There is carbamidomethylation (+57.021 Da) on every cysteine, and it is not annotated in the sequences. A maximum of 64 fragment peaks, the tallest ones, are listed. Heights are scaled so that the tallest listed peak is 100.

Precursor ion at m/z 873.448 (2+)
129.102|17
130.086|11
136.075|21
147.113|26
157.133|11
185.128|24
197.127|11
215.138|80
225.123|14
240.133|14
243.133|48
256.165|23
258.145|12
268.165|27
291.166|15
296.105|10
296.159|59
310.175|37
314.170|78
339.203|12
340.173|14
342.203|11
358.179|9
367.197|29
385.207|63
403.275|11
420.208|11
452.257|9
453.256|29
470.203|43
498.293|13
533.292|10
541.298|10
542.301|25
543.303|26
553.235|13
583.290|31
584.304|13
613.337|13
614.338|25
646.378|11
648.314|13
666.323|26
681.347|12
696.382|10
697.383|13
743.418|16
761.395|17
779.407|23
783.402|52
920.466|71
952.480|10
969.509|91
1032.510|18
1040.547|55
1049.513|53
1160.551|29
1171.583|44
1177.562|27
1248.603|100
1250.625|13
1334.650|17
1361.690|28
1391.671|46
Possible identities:
  ELAALAQEHSILCYK [0.99]
PTMs: only the fixed ones; Intensity explained: 59%; Bonds covered: 13 of 14; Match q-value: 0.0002; Precursor neutral mass: 1744.881 Da; Order not fixed by the main ion series: E1-L2
Fragment assignments: 129.102: y1-H2O, 130.086: y1-NH3, 136.075: imm(Y), 147.113: y1, 157.133: internal LA-CO, 185.128: internal LA, 215.138: a2, 225.123: b2-H2O, 243.133: b2, 256.165: internal LAA, 296.159: b3-H2O, 310.175: y2, 314.170: b3, 367.197: b4-H2O, 385.207: b4, 470.203: y3, 498.293: b5, 583.290: y4, 681.347: y11++, 696.382: y5, 697.383: b7, 783.402: y6, 920.466: y7, 1032.510: b10-H2O, 1049.513: y8, 1160.551: y9-NH3, 1177.562: y9, 1248.603: y10, 1361.690: y11

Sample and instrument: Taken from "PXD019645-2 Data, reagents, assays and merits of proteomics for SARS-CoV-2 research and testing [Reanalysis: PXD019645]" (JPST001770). The peptides result from digestion with trypsin. Tandem mass spectra were obtained on Orbitrap Fusion Lumos.